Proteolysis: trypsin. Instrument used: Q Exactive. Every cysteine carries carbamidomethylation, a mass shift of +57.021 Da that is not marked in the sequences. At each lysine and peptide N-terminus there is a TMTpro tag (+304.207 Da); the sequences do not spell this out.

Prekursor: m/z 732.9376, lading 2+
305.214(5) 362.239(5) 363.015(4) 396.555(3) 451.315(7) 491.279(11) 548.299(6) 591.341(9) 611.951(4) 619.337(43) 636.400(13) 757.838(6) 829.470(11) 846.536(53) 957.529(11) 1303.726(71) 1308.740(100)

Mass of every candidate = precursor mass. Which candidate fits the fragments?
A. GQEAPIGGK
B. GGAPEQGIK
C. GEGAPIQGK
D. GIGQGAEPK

The answer is C. The number of matched b and y ions is 5 for A, 2 for B, 9 for C and 2 for D.

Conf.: 99%
Peak assignments: {"y5": 846.536, "b4": 619.337, "y3": 636.400, "b6": 829.470, "b7": 957.529, "b2": 491.279, "a4": 591.341, "y1": 451.315, "b3": 548.299, "b1": 362.239, "intact tag": 305.214}